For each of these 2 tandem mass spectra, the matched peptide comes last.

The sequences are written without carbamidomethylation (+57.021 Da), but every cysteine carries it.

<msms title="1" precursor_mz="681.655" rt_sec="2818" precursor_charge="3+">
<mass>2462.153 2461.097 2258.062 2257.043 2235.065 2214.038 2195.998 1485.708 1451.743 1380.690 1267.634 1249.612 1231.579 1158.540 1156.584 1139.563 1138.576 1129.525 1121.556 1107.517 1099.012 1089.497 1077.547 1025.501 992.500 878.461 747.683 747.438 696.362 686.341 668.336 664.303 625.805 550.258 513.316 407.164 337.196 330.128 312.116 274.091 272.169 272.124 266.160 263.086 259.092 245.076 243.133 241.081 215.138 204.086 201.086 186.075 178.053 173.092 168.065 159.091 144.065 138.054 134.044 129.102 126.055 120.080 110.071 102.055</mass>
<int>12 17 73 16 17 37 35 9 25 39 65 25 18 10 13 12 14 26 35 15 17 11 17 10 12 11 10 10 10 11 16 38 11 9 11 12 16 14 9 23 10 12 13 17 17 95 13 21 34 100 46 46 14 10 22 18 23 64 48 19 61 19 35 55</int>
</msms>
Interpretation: ELSAERPLNEQIAEAEED (probable, 90%)
Peak labels: 134.044 [y1], 263.086 [y2], 243.133 [b2], 686.341 [b6], 1139.563 [b10], 1451.743 [b13], 245.076 [y2-H2O], 668.336 [b6-H2O], 878.461 [b8-H2O], 1121.556 [b10-H2O], 1249.612 [b11-H2O], 625.805 [b11-NH3++], 102.055 [a1], 215.138 [a2], 272.124 [int(AEA)], 312.116 [int(EAE-H2O)], 330.128 [int(EAE)]

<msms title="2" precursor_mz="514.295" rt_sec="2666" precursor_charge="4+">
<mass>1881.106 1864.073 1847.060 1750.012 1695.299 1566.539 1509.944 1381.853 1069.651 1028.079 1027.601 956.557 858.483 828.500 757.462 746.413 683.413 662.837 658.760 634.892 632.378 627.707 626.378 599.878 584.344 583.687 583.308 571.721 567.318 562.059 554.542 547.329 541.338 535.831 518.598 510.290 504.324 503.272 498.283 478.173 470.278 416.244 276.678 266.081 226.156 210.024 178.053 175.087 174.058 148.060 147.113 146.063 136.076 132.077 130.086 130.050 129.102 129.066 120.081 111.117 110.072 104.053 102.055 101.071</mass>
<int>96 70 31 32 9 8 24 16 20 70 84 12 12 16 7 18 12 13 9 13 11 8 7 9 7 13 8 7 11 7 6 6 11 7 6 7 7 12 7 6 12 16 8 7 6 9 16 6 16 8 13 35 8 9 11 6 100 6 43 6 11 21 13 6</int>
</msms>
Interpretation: [Acetyl]-MNQEKLAKLQAQVRIGGK (confident, 99%)
Peak labels: 147.113 [y1], 757.462 [y7], 828.500 [y8], 956.557 [y9], 1069.651 [y10], 634.892 [y12++], 1381.853 [y13], 1509.944 [y14], 1881.106 [y17], 627.707 [y17+++], 174.058 [b1], 129.102 [y1-H2O], 130.086 [y1-NH3], 470.278 [y9-NH3++], 626.378 [y12-NH3++], 1750.012 [y16-NH3], 1864.073 [y17-NH3], 146.063 [a1], 101.071 [Q immonium], 102.055 [E immonium], 104.053 [M immonium]

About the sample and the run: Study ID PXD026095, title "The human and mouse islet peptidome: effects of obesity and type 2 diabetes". Species in the dataset: Homo sapiens and Mus musculus. The study characterises the peptidome of human and mouse pancreatic islets and how obesity and type 2 diabetes affect it, including how much GLP-1 islets make. Islets from high fat diet and chow-fed mice and from nondiabetic and type 2 diabetic donors were compared, together with sorted mouse alpha, beta and delta cells, mouse islet incubation supernatants and plasma from diabetic and control subjects. The peptides went into the measurement without being digested by a protease. Run on Q Exactive.